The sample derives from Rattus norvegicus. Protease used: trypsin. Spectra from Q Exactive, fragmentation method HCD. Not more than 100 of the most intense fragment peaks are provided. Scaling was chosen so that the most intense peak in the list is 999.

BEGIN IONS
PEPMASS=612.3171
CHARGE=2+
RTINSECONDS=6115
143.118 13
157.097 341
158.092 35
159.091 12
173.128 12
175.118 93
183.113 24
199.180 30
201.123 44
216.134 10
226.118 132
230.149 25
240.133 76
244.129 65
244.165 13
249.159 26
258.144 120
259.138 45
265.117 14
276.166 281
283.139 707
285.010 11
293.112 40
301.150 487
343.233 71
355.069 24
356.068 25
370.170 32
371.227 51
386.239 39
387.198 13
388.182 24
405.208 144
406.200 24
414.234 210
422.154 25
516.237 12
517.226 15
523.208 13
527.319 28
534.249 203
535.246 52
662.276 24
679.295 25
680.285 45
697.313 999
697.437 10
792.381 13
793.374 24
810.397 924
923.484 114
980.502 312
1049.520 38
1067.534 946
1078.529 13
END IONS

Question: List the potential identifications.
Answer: [Carbamyl]-ISGLIYEETR
Confidence: 90%

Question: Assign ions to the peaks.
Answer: b1 (157.097), y1-17 (158.092), y1 (175.118), a2 (216.134), b2-18 (226.118), int SGL-18 (240.133), b2 (244.129), int SGL (258.144), y2-17 (259.138), int YE-28 (265.117), y2 (276.166), b3-18 (283.139), int YE (293.112), b3 (301.150), int SGLI (371.227), a4 (386.239), y3-18 (387.198), y3-17 (388.182), y3 (405.208), b4 (414.234), int YEE (422.154), y4-18 (516.237), y4-17 (517.226), b5 (527.319), y4 (534.249), y5-17 (680.285), y5 (697.313), y6-18 (792.381), y6-17 (793.374), y6 (810.397), y7 (923.484), y8 (980.502), b9 (1049.520), y9 (1067.534)

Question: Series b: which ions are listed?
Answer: b1, b2, b3, b4, b5 and b9.

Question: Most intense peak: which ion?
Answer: That peak, m/z 697.313, is y5: the last 5 residues (YEETR), charge 1+.

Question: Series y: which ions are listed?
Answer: y1, y2, y3, y4, y5, y6, y7, y8 and y9.

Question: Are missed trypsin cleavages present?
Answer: No site was missed.